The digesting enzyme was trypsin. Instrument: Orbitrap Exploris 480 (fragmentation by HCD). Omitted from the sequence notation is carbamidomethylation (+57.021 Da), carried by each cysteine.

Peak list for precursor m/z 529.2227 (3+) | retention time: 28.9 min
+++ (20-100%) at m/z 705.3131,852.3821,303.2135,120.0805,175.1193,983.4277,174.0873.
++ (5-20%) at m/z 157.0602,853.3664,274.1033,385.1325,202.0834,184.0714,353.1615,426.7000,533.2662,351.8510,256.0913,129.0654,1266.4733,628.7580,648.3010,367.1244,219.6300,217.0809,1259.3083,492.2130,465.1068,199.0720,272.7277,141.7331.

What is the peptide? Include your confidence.
NSQGSEMFGDDDKR (confidence 99%)

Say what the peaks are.
120.0805,immonium F
174.0873,a2+
175.1193,y1+
184.0714,b2-H2O+
199.0720,int SE-H2O
202.0834,b2+
217.0809,int SE
256.0913,int GSE-H2O
274.1033,int GSE
303.2135,y2+
353.1615,y6++
426.7000,y7++
492.2130,y8++
533.2662,y4+
628.7580,y11++
648.3010,y5+
705.3131,y6+
852.3821,y7+
983.4277,y8+

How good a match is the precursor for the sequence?
Theoretical m/z 529.2231; mass error -0.7 ppm.

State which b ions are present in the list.
b2.

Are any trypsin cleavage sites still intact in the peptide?
1: after K13.

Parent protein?
Desmoplakin (DSP, P15924), residues 593 to 606.